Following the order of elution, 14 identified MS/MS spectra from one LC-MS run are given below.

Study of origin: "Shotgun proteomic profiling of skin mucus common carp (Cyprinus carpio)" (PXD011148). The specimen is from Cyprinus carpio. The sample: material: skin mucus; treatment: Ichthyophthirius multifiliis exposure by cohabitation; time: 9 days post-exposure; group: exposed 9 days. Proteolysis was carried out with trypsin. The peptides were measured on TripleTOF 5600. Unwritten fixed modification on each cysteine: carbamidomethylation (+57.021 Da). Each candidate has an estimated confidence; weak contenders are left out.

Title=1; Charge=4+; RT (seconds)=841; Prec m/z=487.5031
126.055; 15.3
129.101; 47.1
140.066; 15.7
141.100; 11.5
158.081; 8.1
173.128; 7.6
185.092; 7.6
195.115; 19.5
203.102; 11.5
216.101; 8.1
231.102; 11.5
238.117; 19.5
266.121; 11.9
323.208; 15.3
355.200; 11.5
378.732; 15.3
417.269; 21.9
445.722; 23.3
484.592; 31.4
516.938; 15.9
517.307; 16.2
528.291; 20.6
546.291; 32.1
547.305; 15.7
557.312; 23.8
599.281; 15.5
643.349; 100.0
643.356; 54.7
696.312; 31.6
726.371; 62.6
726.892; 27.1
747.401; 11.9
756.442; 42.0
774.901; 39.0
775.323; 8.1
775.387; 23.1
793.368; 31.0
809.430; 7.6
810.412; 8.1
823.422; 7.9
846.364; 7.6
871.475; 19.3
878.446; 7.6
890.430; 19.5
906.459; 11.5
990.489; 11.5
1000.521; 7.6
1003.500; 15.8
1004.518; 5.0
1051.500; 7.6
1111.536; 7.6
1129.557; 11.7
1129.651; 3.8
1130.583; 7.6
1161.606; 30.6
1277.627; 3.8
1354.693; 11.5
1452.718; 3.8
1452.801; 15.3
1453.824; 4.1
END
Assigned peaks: 546.291 y(4); 643.349 y(5); 756.442 y(6); 871.475 y(7); 1000.521 y(8); 1129.557 y(9); 1354.693 y(11); 726.371 y(12)²⁺; 484.592 y(12)³⁺; 774.901 y(13)²⁺; 516.938 y(13)³⁺; 823.422 y(14)²⁺; 528.291 y(4)-H2O; 1111.536 y(9)-H2O; 203.102 a(2); 323.208 internal PPK; 355.200 internal PKE
Rank 1: ETAPPPPKEEDLPENKR
Confidence in the match: 99%

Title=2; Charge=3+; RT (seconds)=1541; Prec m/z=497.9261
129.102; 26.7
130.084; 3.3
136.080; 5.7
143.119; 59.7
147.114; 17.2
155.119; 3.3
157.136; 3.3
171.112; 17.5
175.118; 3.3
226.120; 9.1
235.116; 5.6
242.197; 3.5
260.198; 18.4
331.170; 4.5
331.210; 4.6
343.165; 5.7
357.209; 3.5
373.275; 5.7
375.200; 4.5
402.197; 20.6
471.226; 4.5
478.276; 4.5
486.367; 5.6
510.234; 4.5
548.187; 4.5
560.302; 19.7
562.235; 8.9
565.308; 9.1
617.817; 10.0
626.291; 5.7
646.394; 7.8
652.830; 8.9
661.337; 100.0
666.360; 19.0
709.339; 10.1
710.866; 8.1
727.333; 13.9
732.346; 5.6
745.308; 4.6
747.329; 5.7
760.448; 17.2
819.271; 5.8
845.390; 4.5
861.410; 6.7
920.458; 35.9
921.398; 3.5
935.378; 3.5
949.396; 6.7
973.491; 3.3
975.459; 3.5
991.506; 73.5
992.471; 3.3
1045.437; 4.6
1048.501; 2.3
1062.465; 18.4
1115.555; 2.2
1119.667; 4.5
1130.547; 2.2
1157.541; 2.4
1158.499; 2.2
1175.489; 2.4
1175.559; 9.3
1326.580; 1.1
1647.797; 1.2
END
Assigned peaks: 147.114 y(1); 260.198 y(2); 373.275 y(3); 486.367 y(4); 646.394 y(5); 760.448 y(6); 920.458 y(7); 991.506 y(8); 560.302 y(9)²⁺; 617.817 y(10)²⁺; 661.337 y(11)²⁺; 710.866 y(12)²⁺; 171.112 b(2); 732.346 b(7); 129.102 y(1)-H2O; 130.084 y(1)-NH3; 652.830 y(11)-NH3²⁺; 143.119 a(2); 402.197 internal SDKA
Rank 1: AVSDKACNCLLLK
Confidence in the match: 99%

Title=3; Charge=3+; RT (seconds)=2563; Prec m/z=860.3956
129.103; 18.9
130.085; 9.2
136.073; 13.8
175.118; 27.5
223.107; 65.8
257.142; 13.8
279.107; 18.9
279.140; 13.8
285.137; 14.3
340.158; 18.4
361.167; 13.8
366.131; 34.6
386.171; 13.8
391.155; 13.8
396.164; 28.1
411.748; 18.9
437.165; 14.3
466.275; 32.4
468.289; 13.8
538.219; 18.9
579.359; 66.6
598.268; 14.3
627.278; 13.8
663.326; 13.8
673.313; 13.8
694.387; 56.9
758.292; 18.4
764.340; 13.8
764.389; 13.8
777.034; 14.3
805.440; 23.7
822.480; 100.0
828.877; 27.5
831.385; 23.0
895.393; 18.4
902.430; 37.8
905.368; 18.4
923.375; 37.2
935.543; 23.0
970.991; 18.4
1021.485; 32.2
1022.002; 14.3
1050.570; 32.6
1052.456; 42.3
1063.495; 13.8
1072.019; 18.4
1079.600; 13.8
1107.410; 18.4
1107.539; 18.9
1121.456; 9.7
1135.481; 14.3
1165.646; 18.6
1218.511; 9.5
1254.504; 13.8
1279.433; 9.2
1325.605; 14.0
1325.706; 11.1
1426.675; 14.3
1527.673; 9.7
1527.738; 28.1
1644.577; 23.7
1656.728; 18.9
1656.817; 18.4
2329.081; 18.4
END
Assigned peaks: 175.118 y(1); 466.275 y(3); 579.359 y(4); 694.387 y(5); 822.480 y(6); 411.748 y(6)²⁺; 468.289 y(7)²⁺; 663.326 y(10)²⁺; 1426.675 y(11); 1527.738 y(12); 764.389 y(12)²⁺; 1656.817 y(13); 902.430 y(14)²⁺; 1021.485 y(16)²⁺; 1072.019 y(17)²⁺; 1107.539 y(18)²⁺; 2329.081 y(19); 777.034 y(19)³⁺; 831.385 y(20)³⁺; 366.131 b(3); 437.165 b(4); 538.219 b(5); 923.375 b(8); 1254.504 b(11); 1063.495 y(17)-NH3²⁺; 905.368 b(8)-H2O; 1135.481 b(10)-H2O; 223.107 a(2); 895.393 a(8); 340.158 internal TTH; 136.073 immonium Y
Rank 1: SYDATTHFETTCDDIKDIYKR
Confidence in the match: 99%

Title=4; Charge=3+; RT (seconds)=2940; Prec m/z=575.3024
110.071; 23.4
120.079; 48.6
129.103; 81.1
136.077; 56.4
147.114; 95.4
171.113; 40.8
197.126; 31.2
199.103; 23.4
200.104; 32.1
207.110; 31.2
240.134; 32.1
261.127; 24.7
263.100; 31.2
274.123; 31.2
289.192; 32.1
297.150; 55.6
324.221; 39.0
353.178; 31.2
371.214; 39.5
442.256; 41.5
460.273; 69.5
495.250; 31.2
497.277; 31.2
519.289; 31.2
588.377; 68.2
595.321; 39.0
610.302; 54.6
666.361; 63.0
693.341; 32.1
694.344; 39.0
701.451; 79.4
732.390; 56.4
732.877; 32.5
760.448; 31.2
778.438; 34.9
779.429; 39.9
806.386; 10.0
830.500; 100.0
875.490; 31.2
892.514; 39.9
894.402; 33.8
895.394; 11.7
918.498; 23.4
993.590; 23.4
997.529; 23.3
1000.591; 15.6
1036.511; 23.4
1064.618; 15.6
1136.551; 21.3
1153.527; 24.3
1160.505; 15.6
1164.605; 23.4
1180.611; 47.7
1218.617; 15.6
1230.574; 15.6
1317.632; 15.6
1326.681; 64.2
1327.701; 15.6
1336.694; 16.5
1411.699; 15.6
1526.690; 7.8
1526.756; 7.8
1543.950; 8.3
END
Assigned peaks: 147.114 y(1); 460.273 y(4); 588.377 y(5); 701.451 y(6); 830.500 y(7); 497.277 y(8)²⁺; 1064.618 y(9); 1326.681 y(11); 894.402 b(8); 129.103 y(1)-H2O; 171.113 a(2); 120.079 immonium F; 136.077 immonium Y
Rank 1: TPAQFDAYELKEAIK
Confidence in the match: 99%

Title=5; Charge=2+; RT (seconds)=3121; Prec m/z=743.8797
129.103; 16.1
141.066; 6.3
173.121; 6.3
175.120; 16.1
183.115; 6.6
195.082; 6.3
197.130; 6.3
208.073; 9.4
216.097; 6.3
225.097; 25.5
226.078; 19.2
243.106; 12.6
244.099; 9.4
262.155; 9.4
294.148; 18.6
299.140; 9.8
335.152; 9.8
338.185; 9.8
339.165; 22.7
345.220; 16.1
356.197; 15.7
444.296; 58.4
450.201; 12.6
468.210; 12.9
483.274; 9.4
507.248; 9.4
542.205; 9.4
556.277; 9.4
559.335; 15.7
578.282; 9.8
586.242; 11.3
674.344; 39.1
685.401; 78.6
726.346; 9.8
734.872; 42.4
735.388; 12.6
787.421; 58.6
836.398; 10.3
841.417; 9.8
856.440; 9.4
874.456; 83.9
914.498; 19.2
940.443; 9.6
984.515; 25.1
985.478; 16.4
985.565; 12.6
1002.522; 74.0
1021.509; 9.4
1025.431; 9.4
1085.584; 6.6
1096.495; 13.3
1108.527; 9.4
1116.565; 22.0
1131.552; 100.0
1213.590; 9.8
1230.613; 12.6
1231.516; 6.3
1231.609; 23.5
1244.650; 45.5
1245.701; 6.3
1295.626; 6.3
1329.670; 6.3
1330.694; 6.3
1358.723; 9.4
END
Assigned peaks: 175.120 y(1); 345.220 y(3); 444.296 y(4); 674.344 y(6); 787.421 y(7); 874.456 y(8); 1002.522 y(9); 1131.552 y(10); 1244.650 y(11); 243.106 b(2); 356.197 b(3); 856.440 y(8)-H2O; 984.515 y(9)-H2O; 985.478 y(9)-NH3; 225.097 b(2)-H2O; 226.078 b(2)-NH3; 338.185 b(3)-H2O; 339.165 b(3)-NH3; 468.210 b(4)-NH3; 1295.626 b(12)-NH3; 734.872 prec-H2O²⁺; 216.097 internal QS
Rank 1: QNLEQSLDDVGLR
Confidence in the match: 99%

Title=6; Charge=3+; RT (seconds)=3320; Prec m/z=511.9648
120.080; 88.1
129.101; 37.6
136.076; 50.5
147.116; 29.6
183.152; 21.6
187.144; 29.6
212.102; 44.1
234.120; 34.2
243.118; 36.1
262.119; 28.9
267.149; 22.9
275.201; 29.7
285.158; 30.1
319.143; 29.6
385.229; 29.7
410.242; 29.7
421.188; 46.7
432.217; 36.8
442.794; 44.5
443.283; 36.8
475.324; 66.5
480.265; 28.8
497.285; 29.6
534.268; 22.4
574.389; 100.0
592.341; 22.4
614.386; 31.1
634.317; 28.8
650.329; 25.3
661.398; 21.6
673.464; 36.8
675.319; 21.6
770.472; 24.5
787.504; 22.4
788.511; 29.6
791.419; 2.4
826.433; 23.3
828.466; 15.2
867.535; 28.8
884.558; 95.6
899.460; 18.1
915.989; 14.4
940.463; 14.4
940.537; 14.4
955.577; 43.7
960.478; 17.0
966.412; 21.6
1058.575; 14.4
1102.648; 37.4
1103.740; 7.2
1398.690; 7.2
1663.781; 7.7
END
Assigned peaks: 475.324 y(4); 574.389 y(5); 673.464 y(6); 787.504 y(7); 884.558 y(8); 955.577 y(9); 1102.648 y(10); 285.158 b(3); 432.217 b(4); 650.329 b(6); 960.478 b(9); 129.101 y(1)-H2O; 770.472 y(7)-NH3; 867.535 y(8)-NH3; 267.149 b(3)-H2O; 212.102 internal PN; 262.119 internal NF; 410.242 internal PNVV; 120.080 immonium F
Rank 1: LGNFFAPNVVSLKK
Confidence in the match: 99%

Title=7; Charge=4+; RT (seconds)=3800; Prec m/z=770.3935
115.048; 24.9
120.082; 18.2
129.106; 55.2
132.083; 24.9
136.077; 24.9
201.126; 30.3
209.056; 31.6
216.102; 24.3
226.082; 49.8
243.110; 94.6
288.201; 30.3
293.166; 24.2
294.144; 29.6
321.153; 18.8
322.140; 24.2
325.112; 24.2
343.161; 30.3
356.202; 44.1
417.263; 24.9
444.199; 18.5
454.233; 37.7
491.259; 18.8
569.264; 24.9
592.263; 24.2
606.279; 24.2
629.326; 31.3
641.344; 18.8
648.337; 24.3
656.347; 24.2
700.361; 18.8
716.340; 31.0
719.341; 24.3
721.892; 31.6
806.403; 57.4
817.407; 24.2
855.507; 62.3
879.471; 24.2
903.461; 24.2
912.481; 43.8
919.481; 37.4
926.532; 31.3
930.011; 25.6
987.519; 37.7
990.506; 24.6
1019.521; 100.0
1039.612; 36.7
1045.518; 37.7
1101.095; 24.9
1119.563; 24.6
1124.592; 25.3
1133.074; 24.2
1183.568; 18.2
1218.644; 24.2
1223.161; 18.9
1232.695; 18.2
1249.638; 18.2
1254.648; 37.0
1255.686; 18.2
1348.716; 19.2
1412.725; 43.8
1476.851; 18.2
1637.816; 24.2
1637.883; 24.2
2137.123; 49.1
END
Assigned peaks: 288.201 y(2); 806.403 y(6); 919.481 y(7); 1218.644 y(10); 1412.725 y(12); 1637.883 y(14); 912.481 y(16)²⁺; 1019.521 y(18)²⁺; 2137.123 y(19); 1133.074 y(20)²⁺; 1254.648 y(23)²⁺; 243.110 b(2); 629.326 y(5)-CH4SO; 926.532 y(8)-CH4SO; 1039.612 y(9)-CH4SO; 903.461 y(16)-H2O²⁺; 987.519 y(18)-CH4SO²⁺; 226.082 b(2)-NH3; 343.161 internal QVD
Rank 1: NQISQSGVQVDVDAPKGHDLALIM[Oxidation]EEIR
Confidence in the match: 90%

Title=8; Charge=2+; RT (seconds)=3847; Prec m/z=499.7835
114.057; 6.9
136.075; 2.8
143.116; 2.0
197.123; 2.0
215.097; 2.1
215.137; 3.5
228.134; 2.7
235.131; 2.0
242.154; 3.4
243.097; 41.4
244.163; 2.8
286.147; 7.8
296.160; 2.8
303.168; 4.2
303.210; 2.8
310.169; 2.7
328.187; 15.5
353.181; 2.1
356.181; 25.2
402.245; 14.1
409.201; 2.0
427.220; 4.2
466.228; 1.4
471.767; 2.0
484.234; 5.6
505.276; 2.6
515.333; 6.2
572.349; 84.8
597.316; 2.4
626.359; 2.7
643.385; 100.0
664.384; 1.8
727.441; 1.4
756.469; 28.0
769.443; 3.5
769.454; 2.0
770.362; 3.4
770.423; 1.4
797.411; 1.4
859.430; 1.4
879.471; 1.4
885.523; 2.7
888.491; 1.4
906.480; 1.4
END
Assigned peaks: 402.245 y(3); 515.333 y(4); 572.349 y(5); 643.385 y(6); 756.469 y(7); 885.523 y(8); 243.097 b(2); 356.181 b(3); 427.220 b(4); 484.234 b(5); 597.316 b(6); 286.147 y(2)-NH3; 626.359 y(6)-NH3; 409.201 b(4)-H2O; 466.228 b(5)-H2O; 328.187 a(3); 228.134 internal VQ
Rank 1: [Acetyl]-AELAGLVQR
Confidence in the match: 99%

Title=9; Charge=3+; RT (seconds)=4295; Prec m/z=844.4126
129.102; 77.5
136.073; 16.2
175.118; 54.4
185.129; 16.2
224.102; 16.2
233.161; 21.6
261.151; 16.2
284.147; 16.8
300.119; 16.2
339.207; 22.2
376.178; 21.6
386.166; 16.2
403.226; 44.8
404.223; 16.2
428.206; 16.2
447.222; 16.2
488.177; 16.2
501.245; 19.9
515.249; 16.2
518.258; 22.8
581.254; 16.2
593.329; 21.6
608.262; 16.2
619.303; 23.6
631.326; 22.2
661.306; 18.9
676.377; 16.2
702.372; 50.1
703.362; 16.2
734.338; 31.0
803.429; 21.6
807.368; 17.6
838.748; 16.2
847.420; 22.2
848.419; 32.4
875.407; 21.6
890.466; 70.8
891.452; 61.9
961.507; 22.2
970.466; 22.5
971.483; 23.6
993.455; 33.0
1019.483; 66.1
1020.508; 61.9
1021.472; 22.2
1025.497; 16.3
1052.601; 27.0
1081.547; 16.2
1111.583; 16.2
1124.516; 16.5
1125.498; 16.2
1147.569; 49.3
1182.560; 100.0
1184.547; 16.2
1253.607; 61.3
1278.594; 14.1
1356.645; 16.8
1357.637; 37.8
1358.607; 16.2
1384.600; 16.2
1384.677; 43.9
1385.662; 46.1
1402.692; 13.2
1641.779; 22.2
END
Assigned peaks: 175.118 y(1); 403.226 y(3); 518.258 y(4); 702.372 y(6); 803.429 y(7); 890.466 y(8); 1019.483 y(9); 447.222 b(4); 970.466 b(8); 1182.560 b(10); 1253.607 b(11); 1641.779 b(14); 501.245 y(9)-H2O²⁺; 233.161 a(2); 838.748 prec-NH3³⁺; 136.073 immonium Y
Rank 1: FLDAFRGYPDAMKESTAIDLDR
Confidence in the match: 99%

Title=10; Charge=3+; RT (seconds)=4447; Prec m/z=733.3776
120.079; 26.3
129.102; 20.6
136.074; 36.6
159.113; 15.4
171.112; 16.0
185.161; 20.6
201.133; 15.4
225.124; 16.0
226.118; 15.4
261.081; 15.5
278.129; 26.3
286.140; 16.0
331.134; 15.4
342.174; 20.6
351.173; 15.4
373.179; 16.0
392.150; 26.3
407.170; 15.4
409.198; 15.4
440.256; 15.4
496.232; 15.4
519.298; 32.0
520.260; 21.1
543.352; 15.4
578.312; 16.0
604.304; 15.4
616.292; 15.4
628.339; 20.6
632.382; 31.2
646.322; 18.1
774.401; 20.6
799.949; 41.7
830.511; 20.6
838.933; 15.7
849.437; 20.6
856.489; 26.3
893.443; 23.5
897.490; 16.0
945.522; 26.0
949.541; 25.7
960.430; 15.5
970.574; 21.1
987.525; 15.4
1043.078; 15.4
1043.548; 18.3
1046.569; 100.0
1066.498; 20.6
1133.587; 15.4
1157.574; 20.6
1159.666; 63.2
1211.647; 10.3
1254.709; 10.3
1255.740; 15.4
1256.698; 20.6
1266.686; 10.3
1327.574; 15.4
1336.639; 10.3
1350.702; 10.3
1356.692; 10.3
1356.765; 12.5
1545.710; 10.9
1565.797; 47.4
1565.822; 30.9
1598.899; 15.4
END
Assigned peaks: 519.298 y(5); 632.382 y(6); 830.511 y(8); 945.522 y(9); 1046.569 y(10); 1159.666 y(11); 1565.822 y(15); 392.150 b(3); 774.401 y(15)-H2O²⁺; 838.933 y(16)-NH3²⁺; 342.174 internal NNL; 136.074 immonium Y
Rank 1: YNNLQPGDHLTDVVLSLSGR
Confidence in the match: 90%

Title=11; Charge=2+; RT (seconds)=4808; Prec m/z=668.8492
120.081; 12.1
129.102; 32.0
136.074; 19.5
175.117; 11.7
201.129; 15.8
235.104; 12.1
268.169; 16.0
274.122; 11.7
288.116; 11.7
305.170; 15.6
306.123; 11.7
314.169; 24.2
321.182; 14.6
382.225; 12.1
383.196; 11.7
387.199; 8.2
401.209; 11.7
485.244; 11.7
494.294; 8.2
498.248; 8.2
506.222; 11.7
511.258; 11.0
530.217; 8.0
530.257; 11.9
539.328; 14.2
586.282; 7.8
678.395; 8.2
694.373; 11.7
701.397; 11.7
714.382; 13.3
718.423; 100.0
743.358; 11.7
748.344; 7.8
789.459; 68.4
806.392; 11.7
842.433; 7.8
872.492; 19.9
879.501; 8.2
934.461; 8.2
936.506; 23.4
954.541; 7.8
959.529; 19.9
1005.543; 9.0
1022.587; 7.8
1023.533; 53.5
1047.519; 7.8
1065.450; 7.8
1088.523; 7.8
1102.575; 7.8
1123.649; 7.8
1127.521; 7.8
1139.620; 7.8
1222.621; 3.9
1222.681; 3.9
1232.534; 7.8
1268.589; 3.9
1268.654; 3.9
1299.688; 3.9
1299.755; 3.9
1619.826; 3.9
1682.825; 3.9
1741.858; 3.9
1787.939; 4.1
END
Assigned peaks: 175.117 y(1); 718.423 y(6); 789.459 y(7); 936.506 y(8); 1023.533 y(9); 314.169 b(3); 401.209 b(4); 701.397 y(6)-NH3; 872.492 y(8)-CH4SO; 959.529 y(9)-CH4SO; 383.196 b(4)-H2O; 120.081 immonium F
Rank 1: [Acetyl]-ASLSM[Oxidation]APVSIFR
Confidence in the match: 90%

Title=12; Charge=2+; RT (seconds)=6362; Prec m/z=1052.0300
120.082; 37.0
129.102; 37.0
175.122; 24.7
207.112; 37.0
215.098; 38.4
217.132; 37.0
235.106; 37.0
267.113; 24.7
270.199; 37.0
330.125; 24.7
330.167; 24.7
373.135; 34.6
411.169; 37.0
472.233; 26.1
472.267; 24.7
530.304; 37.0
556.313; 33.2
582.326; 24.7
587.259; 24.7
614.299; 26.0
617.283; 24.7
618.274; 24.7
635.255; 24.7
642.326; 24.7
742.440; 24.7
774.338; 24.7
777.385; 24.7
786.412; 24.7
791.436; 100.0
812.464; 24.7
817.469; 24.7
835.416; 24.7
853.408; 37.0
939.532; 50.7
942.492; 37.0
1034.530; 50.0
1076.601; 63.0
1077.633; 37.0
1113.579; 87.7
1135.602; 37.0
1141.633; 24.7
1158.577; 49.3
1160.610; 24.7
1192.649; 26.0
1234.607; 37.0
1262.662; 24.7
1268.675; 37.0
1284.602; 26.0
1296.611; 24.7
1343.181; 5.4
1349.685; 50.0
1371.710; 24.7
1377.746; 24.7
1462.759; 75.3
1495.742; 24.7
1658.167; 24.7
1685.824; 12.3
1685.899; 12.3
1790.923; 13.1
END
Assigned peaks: 175.122 y(1); 582.326 y(4); 939.532 y(7); 1076.601 y(8); 1262.662 y(10); 835.416 y(13)²⁺; 235.106 b(2); 777.385 b(7)-CH4SO; 207.112 a(2); 120.082 immonium F
Rank 1: SFAQM[Oxidation]FIADHPFLFFIR
Confidence in the match: 90%

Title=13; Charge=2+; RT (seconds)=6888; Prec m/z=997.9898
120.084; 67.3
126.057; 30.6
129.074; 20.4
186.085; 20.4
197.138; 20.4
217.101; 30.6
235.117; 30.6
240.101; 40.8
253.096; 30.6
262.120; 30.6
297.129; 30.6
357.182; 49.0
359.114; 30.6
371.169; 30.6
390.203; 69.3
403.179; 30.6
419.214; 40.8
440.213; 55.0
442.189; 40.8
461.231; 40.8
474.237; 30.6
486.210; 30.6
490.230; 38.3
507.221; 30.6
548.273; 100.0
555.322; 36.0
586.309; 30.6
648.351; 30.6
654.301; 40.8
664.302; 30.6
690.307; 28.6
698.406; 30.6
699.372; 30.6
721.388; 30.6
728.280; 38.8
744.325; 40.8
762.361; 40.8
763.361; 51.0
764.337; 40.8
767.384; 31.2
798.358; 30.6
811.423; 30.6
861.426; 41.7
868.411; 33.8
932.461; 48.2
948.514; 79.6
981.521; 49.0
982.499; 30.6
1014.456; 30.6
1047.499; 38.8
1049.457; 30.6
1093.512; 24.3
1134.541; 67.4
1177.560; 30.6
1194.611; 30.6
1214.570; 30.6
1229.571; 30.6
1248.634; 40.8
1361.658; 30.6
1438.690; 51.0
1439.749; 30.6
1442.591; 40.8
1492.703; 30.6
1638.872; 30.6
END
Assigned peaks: 507.221 y(4); 654.301 y(5); 767.384 y(6); 868.411 y(7); 981.521 y(8); 1194.611 y(10); 1438.690 y(12); 357.182 b(4); 1014.456 b(10); 932.461 y(17)-H2O²⁺; 240.101 b(3)-H2O; 440.213 b(5)-H2O; 490.230 internal IFND; 120.084 immonium F
Rank 1: [Acetyl]-ASGVTVDENVLTIFNDMK
Confidence in the match: 90%

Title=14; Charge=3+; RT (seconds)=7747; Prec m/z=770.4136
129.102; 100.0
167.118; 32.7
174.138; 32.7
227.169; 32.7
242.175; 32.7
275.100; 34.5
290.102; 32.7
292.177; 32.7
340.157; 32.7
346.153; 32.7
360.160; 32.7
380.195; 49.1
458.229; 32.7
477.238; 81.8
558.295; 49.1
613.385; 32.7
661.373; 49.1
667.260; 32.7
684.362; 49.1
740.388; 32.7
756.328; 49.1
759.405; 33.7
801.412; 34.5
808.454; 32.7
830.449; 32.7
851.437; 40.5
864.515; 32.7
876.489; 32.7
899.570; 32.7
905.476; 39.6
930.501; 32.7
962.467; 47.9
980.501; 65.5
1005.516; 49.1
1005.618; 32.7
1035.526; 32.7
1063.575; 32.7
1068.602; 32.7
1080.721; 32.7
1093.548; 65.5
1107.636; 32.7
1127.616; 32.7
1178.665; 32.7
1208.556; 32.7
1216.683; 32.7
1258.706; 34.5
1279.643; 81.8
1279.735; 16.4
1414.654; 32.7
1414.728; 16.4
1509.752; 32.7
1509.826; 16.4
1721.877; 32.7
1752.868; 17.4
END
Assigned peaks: 899.570 y(8); 1216.683 y(11); 661.373 b(6); 808.454 b(7); 980.501 b(9); 1093.548 b(10); 1279.643 b(12); 1509.752 b(14); 1005.516 y(18)-H2O²⁺; 905.476 b(8)-H2O; 962.467 b(9)-H2O; 360.160 internal EMV; 380.195 internal LHE
Rank 1: APLHEIFDGIGEMVQEVLKLA
Confidence in the match: 90%